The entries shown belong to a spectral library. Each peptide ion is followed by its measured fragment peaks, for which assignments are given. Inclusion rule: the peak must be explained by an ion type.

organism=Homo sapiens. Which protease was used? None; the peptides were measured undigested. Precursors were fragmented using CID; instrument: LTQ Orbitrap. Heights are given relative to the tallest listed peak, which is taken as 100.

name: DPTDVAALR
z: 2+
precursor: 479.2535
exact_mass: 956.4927
Mz: [175.119, 185.092, 195.076, 213.087, 288.203, 296.123, 314.134, 359.240, 364.208, 373.214, 411.151, 421.740, 429.161, 430.277, 500.234, 528.230, 529.346, 599.267, 644.373, 670.305, 727.411, 745.421, 783.388]
abundance: [6, 7, 5, 17, 12, 5, 17, 32, 72, 11, 9, 19, 32, 100, 7, 46, 59, 19, 52, 12, 22, 36, 8]
ion: ["y1", "a2", "b2-H2O", "b2", "y2", "b3-H2O", "b3", "y3", "y7-H2O(2+)", "y7(2+)", "b4-H2O", "y8(2+)", "b4", "y4", "a5", "b5", "y5", "b6", "y6", "b7", "y7-H2O", "y7", "b8"]
How sure: 0.99